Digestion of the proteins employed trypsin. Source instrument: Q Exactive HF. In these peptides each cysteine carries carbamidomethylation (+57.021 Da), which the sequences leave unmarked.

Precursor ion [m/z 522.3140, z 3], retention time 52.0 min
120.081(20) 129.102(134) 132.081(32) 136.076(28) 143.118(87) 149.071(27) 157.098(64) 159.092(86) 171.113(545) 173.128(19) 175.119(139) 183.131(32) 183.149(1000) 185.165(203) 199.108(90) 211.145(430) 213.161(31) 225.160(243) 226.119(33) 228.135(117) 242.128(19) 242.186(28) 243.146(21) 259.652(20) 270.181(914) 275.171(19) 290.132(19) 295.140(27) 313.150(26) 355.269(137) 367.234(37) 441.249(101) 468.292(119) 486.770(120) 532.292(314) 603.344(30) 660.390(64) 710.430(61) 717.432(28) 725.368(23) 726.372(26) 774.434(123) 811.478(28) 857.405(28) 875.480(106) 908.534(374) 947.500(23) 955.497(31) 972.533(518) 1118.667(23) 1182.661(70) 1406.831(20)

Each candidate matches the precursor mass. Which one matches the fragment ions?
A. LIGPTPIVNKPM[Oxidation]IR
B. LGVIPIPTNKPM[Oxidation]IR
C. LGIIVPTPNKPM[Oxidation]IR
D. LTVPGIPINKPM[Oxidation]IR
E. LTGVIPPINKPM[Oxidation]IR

Which one? B, LGVIPIPTNKPM[Oxidation]IR. Matched ions (b and y): 4 for A, 10 for B, 7 for C, 4 for D and 4 for E.

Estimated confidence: 0.99
Peak identities:
- int IP-CO, 183.149
- b3, 270.181
- b2, 171.113
- y8, 972.533
- int IP, 211.145
- y8-CH4SO, 908.534
- y4, 532.292
- int VI-CO, 185.165
- y1, 175.119
- int GV-CO, 129.102
- y6, 774.434
- y8²⁺, 486.770
- y4-CH4SO, 468.292
- y7, 875.480
- int PTNK, 441.249
- int PT, 199.108
- a2, 143.118
- y10, 1182.661
- int GV, 157.098
- y5, 660.390
- y6-CH4SO, 710.430
- int GVIP, 367.234
- y8-NH3, 955.497
- int VI, 213.161
- a3, 242.186
- y7-CH4SO, 811.478
- int PTN-H2O, 295.140
- int PTN, 313.150
- y10-CH4SO, 1118.667
- int NK, 243.146